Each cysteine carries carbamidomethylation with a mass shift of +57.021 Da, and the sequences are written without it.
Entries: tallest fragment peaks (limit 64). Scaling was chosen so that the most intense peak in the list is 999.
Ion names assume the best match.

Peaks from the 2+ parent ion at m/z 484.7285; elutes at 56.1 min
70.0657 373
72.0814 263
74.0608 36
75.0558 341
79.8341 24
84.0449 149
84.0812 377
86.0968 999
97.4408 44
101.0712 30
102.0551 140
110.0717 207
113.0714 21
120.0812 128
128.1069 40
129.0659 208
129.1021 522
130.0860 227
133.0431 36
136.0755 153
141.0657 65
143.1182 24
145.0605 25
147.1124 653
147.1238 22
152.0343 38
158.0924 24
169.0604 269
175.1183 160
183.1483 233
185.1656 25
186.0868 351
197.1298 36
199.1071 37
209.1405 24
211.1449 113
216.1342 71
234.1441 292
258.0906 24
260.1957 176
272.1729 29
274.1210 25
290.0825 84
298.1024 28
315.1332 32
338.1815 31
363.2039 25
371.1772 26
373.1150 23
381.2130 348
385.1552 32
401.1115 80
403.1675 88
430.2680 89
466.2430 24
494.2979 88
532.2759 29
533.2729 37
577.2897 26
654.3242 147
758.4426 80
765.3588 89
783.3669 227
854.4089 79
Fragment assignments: 147.1124 [y_1 +K], 234.1441 [y_2 +S], 381.2130 [y_3 +F], 494.2979 [y_4 +I], 654.3242 [y_5 +C], 783.3669 [y_6 +E], 186.0868 [b_2 +GQ], 315.1332 [b_3 +E], 129.1021 [y_1-H2O], 130.0860 [y_1-NH3], 216.1342 [y_2-H2O], 363.2039 [y_3-H2O], 765.3588 [y_6-H2O], 169.0604 [b_2-NH3], 298.1024 [b_3-NH3], 158.0924 [a_2], 274.1210 [CI internal], 84.0449 [imm E-H2O], 84.0812 [imm K-NH3], 86.0968 [imm L/I], 101.0712 [imm Q], 102.0551 [imm E], 120.0812 [imm F], 133.0431 [imm C(cam)]
Best candidate: GQECIFSK
Match confidence: 99%
Chemical formula: C41H65N11O14S; Calculated monoisotopic mass: 967.4433 Da; Mass error: -0.9 ppm; Intensity explained: 60%; Backbone bonds with an ion: 6 of 7; Taxon: Mus musculus; Neutral mass: 967.442 Da; Order not fixed by the main ion series: G1-Q2

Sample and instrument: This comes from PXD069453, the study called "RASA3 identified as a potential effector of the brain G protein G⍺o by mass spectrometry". The sample was prepared from Mus musculus. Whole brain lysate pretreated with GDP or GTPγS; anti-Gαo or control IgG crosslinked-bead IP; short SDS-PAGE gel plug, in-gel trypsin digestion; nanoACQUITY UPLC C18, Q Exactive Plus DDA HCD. Recorded for this sample: material: whole brain lysate immunoprecipitate; treatment: control IgG IP; extract: gel plug in-gel tryptic digest. Proteins were digested with trypsin. Spectra from Q Exactive Plus.